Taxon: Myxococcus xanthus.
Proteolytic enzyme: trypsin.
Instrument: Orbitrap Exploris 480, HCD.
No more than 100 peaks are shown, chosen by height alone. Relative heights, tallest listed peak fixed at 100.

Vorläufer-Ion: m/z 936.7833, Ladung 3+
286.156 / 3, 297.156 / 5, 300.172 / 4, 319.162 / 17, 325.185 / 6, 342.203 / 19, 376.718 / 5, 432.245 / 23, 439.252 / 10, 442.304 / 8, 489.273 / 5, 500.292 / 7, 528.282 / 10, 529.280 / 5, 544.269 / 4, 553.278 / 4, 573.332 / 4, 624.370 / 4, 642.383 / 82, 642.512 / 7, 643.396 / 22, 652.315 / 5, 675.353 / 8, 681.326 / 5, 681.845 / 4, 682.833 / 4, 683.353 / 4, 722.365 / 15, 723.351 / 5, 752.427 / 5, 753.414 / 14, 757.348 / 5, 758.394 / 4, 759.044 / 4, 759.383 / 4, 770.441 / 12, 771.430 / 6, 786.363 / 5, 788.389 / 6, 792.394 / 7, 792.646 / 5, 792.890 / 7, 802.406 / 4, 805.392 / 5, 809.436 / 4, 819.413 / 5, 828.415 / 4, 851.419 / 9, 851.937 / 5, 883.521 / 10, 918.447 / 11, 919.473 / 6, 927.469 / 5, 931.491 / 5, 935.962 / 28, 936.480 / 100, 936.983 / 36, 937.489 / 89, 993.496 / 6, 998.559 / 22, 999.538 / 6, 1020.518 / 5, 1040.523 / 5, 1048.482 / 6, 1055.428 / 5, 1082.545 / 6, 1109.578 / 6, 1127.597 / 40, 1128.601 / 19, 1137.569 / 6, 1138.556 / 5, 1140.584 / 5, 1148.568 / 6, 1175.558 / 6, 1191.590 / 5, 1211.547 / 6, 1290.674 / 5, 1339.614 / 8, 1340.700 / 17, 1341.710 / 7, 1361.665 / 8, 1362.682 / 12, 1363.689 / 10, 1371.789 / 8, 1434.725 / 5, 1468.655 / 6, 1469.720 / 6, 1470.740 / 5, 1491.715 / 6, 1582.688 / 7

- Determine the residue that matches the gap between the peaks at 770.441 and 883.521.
  The step is 113.080; leucine or isoleucine (L/I) has residue mass 113.084 and matches it.

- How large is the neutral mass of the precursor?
  It is 2807.328 Da, since (m/z − 1.00728) × 3 gives that value.

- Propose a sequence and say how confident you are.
  LEVWFGSDNYGAEGGVEDIQPILDGK
How sure: confident
Other contenders: -

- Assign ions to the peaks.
  642.383 y6, 1127.597 y10, 432.245 y4, 998.559 y9, 1128.601 y10 iso1, 342.203 b3, 319.162 y3, 1340.700 y13, 753.414 y7-17, 770.441 y7, 883.521 y8, 528.282 b4, 675.353 b5, 1339.614 b12, 1341.710 y13 iso1, 1582.688 b15, 1469.720 y14, 1048.482 b9, 1211.547 b10, 1468.655 b13, 1109.578 y10-18, 752.427 y7-18, 376.718 y7-18^2+, 819.413 b7, 624.370 y6-18, 286.156 int(VW)

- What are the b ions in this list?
  b3, b4, b5, b7, b9, b10, b12, b13 and b15.

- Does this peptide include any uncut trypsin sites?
  There are none.

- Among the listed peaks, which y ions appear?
  y3, y4, y6, y7, y8, y9, y10, y13 and y14.